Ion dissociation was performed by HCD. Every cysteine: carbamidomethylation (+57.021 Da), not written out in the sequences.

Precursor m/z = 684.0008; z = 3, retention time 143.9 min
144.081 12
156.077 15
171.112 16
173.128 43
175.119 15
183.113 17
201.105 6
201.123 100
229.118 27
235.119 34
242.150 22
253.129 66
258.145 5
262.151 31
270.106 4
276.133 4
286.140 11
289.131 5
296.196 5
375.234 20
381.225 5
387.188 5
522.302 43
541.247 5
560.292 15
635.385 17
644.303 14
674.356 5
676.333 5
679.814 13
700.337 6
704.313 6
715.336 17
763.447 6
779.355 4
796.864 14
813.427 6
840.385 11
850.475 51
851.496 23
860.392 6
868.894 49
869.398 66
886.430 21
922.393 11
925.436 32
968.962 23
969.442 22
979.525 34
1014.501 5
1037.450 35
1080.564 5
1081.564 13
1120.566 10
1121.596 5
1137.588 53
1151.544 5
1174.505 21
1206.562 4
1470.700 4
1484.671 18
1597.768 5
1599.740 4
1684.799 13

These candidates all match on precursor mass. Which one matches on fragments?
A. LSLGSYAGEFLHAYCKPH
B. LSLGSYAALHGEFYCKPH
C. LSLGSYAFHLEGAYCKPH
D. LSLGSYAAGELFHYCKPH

LSLGSYAALHGEFYCKPH, labeled B.

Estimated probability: 0.99
Matched peaks:
201.123	b2
869.398	y15²⁺ 13C
253.129	y2
868.894	y15²⁺
173.128	a2
1037.450	y8
235.119	y2-H2O
925.436	y16²⁺
968.962	y17²⁺
1174.505	y9
715.336	y12²⁺
183.113	b2-H2O
171.112	LG internal
156.077	y1
796.864	y13²⁺
644.303	y10²⁺
679.814	y11²⁺
840.385	y14²⁺
704.313	y5
674.356	b7-H2O
541.247	y4
258.145	SLG internal
381.225	y3
296.196	b3-H2O
289.131	CK internal